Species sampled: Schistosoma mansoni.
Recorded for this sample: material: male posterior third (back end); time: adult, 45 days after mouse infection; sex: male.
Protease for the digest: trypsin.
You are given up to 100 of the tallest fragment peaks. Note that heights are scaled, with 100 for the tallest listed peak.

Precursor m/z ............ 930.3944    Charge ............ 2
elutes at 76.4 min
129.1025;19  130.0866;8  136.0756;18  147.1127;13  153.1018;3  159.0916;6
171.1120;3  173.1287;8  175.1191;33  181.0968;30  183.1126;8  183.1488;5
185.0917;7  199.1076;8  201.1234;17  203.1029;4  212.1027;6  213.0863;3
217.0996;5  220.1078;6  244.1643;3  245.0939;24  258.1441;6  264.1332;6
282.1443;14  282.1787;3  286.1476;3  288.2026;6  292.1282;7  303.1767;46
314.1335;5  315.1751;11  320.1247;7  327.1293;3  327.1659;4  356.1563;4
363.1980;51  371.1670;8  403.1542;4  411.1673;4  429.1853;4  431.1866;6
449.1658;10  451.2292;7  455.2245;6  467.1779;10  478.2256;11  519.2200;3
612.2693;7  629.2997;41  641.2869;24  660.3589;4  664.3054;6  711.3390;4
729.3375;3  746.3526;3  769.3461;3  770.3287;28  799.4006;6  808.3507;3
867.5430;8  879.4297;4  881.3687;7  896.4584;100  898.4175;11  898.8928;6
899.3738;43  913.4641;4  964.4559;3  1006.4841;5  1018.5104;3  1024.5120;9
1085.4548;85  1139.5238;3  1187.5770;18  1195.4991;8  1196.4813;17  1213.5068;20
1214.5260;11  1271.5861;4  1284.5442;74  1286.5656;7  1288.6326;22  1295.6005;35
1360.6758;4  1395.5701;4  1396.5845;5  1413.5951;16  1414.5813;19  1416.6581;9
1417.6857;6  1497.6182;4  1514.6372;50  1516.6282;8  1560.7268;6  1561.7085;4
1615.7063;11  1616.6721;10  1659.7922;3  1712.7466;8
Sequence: M[Oxidation]PTTEAQWEEYDSTR
Conf.: secure
Other possibilities: none close
Formula: C78H114N20O31S; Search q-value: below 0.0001; Taxon: Schistosoma mansoni
Peak labels: 136.08 [Y immonium]; 159.09 [W immonium]; 171.11 [int PT-CO]; 175.12 [y1]; 181.10 [b2-CH4SO]; 185.09 [int TT-H2O]; 199.11 [int PT]; 203.10 [int TT]; 217.10 [a2]; 245.09 [b2]; 282.14 [b3-CH4SO]; 363.20 [y3]; 429.19 [b4-H2O]; 467.18 [int YDST]; 478.23 [y4]; 641.29 [y5]; 770.33 [y6]; 808.35 [y13++]; 881.37 [y7-H2O]; 899.37 [y7]; 1085.45 [y8]; 1195.50 [y9-H2O]; 1196.48 [y9-NH3]; 1213.51 [y9]; 1284.54 [y10]; 1395.57 [y11-H2O]; 1396.58 [y11-NH3]; 1413.60 [y11]; 1497.62 [y12-NH3]; 1514.64 [y12]; 1615.71 [y13]; 1712.75 [y14]
Probable co-eluting peptide: VTVGSGATYQPGLPNDQR, charge 2, m/z 930.47; its peaks: 201.12 [b2]; 303.18 [y2]; 629.30 [y5]; 799.40 [y7]; 896.46 [y8]; 1024.51 [y9]; 1187.58 [y10]; 1288.63 [y11]